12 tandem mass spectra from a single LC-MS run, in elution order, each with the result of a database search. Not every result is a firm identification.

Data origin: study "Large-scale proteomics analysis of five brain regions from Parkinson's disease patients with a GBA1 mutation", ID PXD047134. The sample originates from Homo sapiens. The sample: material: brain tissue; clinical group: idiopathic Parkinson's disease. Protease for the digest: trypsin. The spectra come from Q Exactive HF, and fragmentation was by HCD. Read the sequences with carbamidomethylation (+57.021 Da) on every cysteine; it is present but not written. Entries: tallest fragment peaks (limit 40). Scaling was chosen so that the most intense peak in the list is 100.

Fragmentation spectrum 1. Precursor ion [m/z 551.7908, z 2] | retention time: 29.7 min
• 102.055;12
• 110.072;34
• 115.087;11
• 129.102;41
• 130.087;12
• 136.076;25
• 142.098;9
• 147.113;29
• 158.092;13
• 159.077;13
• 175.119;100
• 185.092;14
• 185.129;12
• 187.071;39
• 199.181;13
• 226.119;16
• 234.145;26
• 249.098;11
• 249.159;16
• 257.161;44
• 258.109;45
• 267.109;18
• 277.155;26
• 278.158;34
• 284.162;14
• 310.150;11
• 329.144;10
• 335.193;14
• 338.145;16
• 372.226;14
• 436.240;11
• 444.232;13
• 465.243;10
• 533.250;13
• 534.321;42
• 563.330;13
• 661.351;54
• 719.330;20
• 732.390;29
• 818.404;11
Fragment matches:
  147.11 y1 +K
  234.15 y2 +S
  661.35 y6
  732.39 y7 +A
  187.07 b2 +GE
  258.11 b3 +A
  129.10 y1-H2O
  130.09 y1-NH3
  159.08 a2
  102.06 imm. E
Possible identities:
  GEALAPTTQSK (98%)

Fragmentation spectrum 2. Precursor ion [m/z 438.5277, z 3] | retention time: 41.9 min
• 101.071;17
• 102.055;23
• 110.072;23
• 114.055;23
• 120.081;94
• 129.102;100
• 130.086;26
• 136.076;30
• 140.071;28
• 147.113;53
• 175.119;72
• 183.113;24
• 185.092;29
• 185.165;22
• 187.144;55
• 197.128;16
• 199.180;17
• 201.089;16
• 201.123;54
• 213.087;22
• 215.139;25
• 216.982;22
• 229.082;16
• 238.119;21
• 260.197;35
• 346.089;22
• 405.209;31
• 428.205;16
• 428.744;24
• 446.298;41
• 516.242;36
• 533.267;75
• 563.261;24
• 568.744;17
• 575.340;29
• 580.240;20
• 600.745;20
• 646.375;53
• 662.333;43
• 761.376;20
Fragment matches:
  175.12 y1 +R
  580.24 y4 +EM[Oxidation]E
  428.21 y6^2+ +FK
  600.75 y9^2+ +DDD
  516.24 y4-CH4SO
  568.74 y9-CH4SO^2+
  201.12 a2
  346.09 internal DDD
  102.06 imm. E
  120.08 imm. F
Possible identities:
  LDDDFKEM[Oxidation]ER (90%)

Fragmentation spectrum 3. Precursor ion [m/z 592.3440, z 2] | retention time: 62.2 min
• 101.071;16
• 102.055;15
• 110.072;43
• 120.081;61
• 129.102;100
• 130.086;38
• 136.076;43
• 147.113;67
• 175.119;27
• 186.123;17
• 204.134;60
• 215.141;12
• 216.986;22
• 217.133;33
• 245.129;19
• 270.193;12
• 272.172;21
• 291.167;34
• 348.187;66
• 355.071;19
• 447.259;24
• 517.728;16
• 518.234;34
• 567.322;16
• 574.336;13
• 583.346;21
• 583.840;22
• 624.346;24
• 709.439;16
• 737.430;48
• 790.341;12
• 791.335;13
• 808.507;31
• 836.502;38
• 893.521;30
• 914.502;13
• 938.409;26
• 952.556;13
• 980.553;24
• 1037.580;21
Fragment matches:
  147.11 y1 +K
  204.13 y2 +G
  291.17 y3 +S
  348.19 y4 +G
  447.26 y5 +V
  914.50 y10
  270.19 b2 +RL
  567.32 b5 +PAE
  624.35 b6 +G
  737.43 b7 +L
  836.50 b8 +V
  893.52 b9 +G
  980.55 b10 +S
  1037.58 b11 +G
  129.10 y1-H2O
  130.09 y1-NH3
  186.12 y2-H2O
  709.44 a7
  808.51 a8
  952.56 a10
  583.35 precursor-H2O^2+
  102.06 imm. E
Possible identities:
  RLPAEGLVGSGK (99%)

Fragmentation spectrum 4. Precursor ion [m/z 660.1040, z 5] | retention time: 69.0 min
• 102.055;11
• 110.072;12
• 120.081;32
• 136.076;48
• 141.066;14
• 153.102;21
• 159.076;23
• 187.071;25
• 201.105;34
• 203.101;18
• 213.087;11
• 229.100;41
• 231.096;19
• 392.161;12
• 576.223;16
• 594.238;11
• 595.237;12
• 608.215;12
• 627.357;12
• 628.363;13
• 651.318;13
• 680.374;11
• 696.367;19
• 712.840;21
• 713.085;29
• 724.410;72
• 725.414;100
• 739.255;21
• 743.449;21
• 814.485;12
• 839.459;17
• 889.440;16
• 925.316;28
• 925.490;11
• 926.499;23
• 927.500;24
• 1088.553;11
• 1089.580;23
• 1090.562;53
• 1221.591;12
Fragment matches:
  889.44 y8
  187.07 b2 +GE
  159.08 a2
  102.06 imm. E
  110.07 imm. H
  120.08 imm. F
  136.08 imm. Y
Possible identities:
  GEFDPGQDTYQHPPKDSSGQHVDVSPTSQR (60%)

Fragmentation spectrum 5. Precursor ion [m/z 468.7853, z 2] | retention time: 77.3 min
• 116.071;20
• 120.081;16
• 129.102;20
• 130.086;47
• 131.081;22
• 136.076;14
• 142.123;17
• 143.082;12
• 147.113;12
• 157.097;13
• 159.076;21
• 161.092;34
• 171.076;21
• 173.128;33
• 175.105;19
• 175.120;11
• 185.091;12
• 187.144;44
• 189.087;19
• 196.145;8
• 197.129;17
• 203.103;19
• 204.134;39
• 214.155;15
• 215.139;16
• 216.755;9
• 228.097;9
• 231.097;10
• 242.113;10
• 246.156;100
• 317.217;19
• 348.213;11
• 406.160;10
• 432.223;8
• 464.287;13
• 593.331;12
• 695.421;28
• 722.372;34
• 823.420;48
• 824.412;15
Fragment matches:
  175.12 y1 +R
  695.42 y6
  348.21 y6^2+
  214.16 a2
Possible identities:
  QLPQVPVR (85%)

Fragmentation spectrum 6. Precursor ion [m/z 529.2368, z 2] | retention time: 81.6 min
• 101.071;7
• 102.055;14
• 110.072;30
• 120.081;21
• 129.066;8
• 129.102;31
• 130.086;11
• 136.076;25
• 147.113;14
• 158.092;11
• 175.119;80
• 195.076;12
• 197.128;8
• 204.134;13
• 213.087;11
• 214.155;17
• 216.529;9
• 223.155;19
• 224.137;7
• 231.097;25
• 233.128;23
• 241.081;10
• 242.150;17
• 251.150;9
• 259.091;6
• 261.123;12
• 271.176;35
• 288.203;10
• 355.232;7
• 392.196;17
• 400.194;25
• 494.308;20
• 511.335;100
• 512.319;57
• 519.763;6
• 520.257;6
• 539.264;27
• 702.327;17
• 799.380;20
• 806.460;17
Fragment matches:
  147.11 y1 +K
  204.13 y2 +G
  392.20 y4 +GM
  539.26 y5 +F
  702.33 y6 +Y
  799.38 y7 +P
  400.19 y7^2+
  259.09 b2 +EE
  129.10 y1-H2O
  130.09 y1-NH3
  241.08 b2-H2O
  102.06 a1
  231.10 a2
  120.08 imm. F
  136.08 imm. Y
Possible identities:
  EEPYFGMGK (99%)

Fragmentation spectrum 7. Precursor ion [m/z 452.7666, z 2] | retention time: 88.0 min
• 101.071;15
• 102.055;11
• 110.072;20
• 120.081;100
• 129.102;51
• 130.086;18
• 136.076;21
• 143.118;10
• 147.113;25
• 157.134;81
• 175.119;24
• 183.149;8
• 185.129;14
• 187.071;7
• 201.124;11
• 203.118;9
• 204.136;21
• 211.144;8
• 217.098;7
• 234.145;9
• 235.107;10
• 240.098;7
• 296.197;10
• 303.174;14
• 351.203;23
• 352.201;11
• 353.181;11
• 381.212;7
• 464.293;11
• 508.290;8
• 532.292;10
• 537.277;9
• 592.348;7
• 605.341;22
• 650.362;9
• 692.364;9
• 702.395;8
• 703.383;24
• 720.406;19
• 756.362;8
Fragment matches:
  147.11 y1 +K
  204.14 y2 +G
  351.20 y3 +F
  464.29 y4 +L
  592.35 y5 +Q
  720.41 y6 +Q
  185.13 b2 +AI
  129.10 y1-H2O
  130.09 y1-NH3
  703.38 y6-NH3
  157.13 a2
  101.07 imm. Q
  120.08 imm. F
Possible identities:
  AIQQLFGK (99%)

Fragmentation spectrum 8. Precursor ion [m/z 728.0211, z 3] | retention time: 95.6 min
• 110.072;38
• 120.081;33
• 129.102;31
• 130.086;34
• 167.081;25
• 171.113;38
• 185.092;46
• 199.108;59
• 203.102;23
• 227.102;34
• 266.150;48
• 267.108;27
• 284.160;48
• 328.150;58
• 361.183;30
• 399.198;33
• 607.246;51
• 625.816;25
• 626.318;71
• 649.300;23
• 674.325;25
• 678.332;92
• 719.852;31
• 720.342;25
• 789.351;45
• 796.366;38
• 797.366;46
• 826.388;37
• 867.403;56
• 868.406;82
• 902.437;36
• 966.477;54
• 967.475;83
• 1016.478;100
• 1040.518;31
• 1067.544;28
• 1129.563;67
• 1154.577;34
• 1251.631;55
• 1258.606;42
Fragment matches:
  267.11 b2 +HE
  607.25 b5 +PEN
  129.10 y1-H2O
  130.09 y1-NH3
  110.07 imm. H
Possible identities:
  HEPENPPPYEEAMSVSLKK (60%)
Likely co-fragmented peptide: TPELNLDQFHDK, 2+, precursor 728.86. Ions: b2 199.11, b3 328.15, y3 399.20, y5 674.33, y6 789.35, y7 902.44, y8 1016.48, y9 1129.56, y10 1258.61

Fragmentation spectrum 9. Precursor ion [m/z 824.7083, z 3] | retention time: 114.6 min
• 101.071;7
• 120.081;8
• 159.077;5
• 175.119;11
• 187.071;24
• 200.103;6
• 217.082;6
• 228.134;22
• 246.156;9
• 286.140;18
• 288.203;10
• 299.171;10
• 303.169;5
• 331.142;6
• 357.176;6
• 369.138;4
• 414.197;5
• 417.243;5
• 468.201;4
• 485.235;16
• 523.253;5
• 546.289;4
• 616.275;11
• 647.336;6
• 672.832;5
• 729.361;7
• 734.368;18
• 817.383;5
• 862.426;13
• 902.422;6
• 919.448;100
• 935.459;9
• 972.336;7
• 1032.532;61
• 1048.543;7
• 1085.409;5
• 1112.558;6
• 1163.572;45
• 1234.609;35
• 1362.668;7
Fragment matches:
  972.34 y8
  1085.41 y9 +L
  217.08 b2 +SE
  1112.56 b10
  902.42 b15-NH3^2+
  101.07 imm. Q
  120.08 imm. F
Possible identities:
  SEIEGRPETIFQLCCSDSESK (60%)

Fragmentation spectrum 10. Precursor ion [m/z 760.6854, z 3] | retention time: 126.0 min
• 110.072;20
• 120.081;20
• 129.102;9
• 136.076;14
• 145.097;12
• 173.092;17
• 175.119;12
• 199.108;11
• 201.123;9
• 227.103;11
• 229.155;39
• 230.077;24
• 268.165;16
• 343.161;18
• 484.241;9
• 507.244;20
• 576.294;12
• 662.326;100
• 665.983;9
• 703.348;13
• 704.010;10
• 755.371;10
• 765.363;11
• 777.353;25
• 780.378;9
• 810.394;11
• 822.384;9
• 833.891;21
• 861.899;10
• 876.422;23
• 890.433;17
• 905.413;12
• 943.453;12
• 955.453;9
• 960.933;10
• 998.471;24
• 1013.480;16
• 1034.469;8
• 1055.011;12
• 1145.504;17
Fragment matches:
  175.12 y1 +R
  576.29 y6
  780.38 y8 +GF
  943.45 y9 +Y
  1145.50 y11 +SD
  861.90 y16^2+
  905.41 y17^2+ +S
  230.08 b2 +ND
  343.16 b3 +L
  960.93 y18-NH3^2+
  110.07 imm. H
  120.08 imm. F
  136.08 imm. Y
Possible identities:
  NDLQSPTEHISDYGFGGVMGR (90%)

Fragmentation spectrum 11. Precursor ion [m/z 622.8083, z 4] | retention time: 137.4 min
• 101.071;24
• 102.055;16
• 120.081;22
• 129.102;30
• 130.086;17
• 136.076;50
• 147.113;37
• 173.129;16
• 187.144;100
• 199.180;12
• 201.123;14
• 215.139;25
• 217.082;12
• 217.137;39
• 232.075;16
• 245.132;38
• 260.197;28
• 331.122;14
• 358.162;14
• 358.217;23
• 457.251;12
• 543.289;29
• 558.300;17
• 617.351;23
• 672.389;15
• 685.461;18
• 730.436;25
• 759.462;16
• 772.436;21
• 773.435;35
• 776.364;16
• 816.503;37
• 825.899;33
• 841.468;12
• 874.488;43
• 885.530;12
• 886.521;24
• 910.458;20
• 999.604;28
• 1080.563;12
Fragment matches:
  147.11 y1 +K
  260.20 y2 +L
  187.14 y3^2+ +I
  617.35 y5 +DE
  730.44 y6 +L
  232.08 b2 +AC
  129.10 y1-H2O
  130.09 y1-NH3
  841.47 y7-NH3
  358.16 internal LDE
  101.07 imm. Q
  102.06 imm. E
Possible identities:
  ACVVHGSDLKDMTSEQLDEILK (90%)
Likely co-fragmented peptide: MILLTLTGQPR, 2+, precursor 621.87. Ions: b2 245.13, b3 358.22, y4 457.25, y5 558.30, y7 772.44

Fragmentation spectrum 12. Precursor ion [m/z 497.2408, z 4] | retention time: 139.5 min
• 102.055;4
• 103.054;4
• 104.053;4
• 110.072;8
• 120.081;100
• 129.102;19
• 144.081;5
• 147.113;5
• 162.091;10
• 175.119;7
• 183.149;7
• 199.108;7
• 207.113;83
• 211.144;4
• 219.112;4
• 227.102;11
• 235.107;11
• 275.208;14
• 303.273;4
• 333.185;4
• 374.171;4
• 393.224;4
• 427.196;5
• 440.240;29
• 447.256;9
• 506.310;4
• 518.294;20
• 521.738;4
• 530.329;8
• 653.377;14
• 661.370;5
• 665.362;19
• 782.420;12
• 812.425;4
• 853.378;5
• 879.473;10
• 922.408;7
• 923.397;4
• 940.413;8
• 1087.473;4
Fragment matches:
  147.11 y1 +K
  275.21 y2 +K
  447.26 y4 +GD
  518.29 y5 +A
  665.36 y6 +F
  333.19 y6^2+
  812.43 y7 +F
  235.11 b2 +SF
  1087.47 b9
  129.10 y1-H2O
  207.11 a2
  183.15 internal PL-CO
  211.14 internal PL
  219.11 internal FA
  102.06 imm. E
  110.07 imm. H
  120.08 imm. F
Possible identities:
  SFPLHFDENSFFAGDKK (99%)